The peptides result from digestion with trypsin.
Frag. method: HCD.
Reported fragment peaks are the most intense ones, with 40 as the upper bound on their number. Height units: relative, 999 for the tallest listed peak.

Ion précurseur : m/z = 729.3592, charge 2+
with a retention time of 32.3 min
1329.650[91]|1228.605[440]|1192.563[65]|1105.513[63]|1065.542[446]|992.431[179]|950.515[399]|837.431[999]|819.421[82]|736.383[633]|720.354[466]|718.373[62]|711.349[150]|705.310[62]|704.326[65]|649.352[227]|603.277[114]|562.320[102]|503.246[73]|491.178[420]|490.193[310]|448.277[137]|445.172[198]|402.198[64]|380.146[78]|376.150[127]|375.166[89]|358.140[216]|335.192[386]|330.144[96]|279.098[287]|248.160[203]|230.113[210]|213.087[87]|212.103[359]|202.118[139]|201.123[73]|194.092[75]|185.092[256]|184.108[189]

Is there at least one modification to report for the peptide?
Modifications to report: none.

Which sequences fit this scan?
- QTYDLTSSNLSTK | high

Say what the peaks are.
| m/z | ion |
|---|---|
| 248.160 | y2 |
| 335.192 | y3 |
| 448.277 | y4 |
| 562.320 | y5 |
| 649.352 | y6 |
| 736.383 | y7 |
| 837.431 | y8 |
| 950.515 | y9 |
| 1065.542 | y10 |
| 1228.605 | y11 |
| 1329.650 | y12 |
| 230.113 | b2 |
| 718.373 | y7-H2O |
| 819.421 | y8-H2O |
| 212.103 | b2-H2O |
| 213.087 | b2-NH3 |
| 375.166 | b3-H2O |
| 376.150 | b3-NH3 |
| 490.193 | b4-H2O |
| 491.178 | b4-NH3 |
| 603.277 | b5-H2O |
| 704.326 | b6-H2O |
| 705.310 | b6-NH3 |
| 992.431 | b9-H2O |
| 1105.513 | b10-H2O |
| 202.118 | a2 |
| 720.354 | parent-H2O++ |
| 201.123 | internal LS |
| 279.098 | internal YD |
| 380.146 | internal TYD |
| 402.198 | internal SSNL |